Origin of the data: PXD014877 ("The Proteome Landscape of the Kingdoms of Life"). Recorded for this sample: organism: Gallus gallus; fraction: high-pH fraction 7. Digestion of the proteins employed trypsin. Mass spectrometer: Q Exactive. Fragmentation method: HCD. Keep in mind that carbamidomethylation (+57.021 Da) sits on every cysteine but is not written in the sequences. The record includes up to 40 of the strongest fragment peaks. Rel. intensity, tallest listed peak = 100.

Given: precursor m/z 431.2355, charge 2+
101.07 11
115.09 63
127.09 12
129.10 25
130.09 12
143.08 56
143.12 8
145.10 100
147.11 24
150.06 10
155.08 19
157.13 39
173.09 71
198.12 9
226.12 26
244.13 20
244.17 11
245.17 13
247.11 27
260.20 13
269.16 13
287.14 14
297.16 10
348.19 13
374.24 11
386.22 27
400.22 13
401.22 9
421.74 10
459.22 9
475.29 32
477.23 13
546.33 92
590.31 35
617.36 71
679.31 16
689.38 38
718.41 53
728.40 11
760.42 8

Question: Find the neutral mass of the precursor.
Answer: A neutral mass of 860.456 Da follows from (m/z − 1.00728) × 2.

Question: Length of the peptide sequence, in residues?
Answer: 8 residues.

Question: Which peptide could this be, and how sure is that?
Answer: TAVLENSK
Reliability: probable, 95%

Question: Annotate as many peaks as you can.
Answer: {"y1-H2O": 129.10, "y1-NH3": 130.09, "a2": 145.10, "y1": 147.11, "b2-H2O": 155.08, "b2": 173.09, "a3": 244.17, "y3": 348.19, "y4-H2O": 459.22, "y4": 477.23, "y5": 590.31, "y6": 689.38, "y7": 760.42}

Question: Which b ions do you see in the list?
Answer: b2.

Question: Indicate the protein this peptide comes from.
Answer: Nucleolar protein 8 (NOL8, A0A8V1A7W3, Gallus gallus), residues 401 to 408.

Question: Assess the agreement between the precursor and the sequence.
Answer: The theoretical value, m/z 431.2374, yields a relative error of -4.5 ppm.